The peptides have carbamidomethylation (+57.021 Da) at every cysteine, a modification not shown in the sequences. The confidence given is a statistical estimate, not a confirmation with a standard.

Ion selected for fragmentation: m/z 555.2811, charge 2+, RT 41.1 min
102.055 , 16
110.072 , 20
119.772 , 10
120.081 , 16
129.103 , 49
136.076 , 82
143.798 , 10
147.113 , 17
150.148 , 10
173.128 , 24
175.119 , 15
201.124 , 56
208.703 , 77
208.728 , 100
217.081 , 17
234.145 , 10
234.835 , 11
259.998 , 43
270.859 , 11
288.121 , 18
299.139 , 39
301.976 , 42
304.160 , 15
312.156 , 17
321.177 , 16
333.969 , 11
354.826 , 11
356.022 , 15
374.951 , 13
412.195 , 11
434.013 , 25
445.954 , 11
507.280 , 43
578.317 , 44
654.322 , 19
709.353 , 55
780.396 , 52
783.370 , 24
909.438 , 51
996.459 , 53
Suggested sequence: LSEAMASVSSK (confidence 99%)
Elemental formula: C45H80N12O18S; Theoretical neutral mass: 1108.5434 Da; Error: +3.8 ppm; Intensity explained: 44%; Bond coverage: 9 of 10; Observed mass: 1108.548 Da; Order not shown by the fragments: S7-V8
Fragment ions:
| m/z | ion |
|---|---|
| 201.124 | b2 |
| 709.353 | y7 |
| 996.459 | y10 |
| 780.396 | y8 |
| 909.438 | y9 |
| 129.103 | y1-H2O |
| 578.317 | y6 |
| 507.280 | y5 |
| 173.128 | a2 |
| 288.121 | internal SEA |
| 312.156 | b3-H2O |
| 147.113 | y1 |
| 102.055 | E immonium |
| 321.177 | y3 |
| 234.145 | y2 |

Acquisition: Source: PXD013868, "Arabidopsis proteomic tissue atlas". The sample was sourced from Arabidopsis thaliana. Recorded for this sample: strain: Columbia-0; genotype: wild type. Protease for the digest: trypsin. Instrument: Q Exactive HF (fragmentation by HCD).